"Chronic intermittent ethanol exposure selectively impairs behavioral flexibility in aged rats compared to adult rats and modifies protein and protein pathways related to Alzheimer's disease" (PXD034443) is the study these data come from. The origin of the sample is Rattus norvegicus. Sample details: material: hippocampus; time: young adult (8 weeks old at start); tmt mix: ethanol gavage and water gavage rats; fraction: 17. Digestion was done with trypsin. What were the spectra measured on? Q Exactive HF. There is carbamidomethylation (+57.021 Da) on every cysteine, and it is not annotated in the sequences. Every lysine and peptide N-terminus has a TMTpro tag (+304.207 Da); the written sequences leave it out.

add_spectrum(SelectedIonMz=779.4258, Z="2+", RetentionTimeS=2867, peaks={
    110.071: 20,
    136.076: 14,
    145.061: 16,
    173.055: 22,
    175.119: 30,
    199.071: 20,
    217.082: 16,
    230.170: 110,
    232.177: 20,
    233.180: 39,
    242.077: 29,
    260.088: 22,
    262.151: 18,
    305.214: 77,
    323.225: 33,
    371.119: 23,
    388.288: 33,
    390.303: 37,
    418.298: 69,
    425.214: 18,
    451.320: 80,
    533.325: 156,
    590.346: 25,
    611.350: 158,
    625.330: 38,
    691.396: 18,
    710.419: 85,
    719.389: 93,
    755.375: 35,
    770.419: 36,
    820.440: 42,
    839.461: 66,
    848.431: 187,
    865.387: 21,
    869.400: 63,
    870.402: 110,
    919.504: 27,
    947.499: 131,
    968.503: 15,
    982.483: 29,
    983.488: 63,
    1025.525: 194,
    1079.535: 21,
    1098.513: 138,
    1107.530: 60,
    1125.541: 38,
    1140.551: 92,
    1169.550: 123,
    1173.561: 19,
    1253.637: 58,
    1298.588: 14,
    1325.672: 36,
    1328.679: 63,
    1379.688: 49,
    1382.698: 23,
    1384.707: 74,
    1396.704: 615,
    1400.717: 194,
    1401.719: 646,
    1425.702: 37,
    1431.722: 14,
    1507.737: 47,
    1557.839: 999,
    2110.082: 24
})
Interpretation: LDGEEVCK (0.99)
Modified residues: only the fixed ones | Formula: C54[13C]14H114N12[15N]4O22S | Calculated monoisotopic mass: 1556.8365 Da | Precursor mass error: +0.3 ppm | Backbone bonds with an ion: 7 of 7 | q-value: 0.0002 | Protein match: Drebrin (Dbn1, Q07266) | Location: 430-437 | Neutral mass: 1556.837 Da | Residues whose order the peaks leave open: none
Fragment annotation:
intact tag	305.214
a1	390.303
b1	418.298
y1	451.320
b2	533.325
b3	590.346
y2	611.350
a4	691.396
y3	710.419
b4	719.389
p-18(2+)	770.419
a5	820.440
y4	839.461
b5	848.431
a6	919.504
b6	947.499
y5	968.503
y6	1025.525
a7	1079.535
b7	1107.530
y7	1140.551
p	1557.839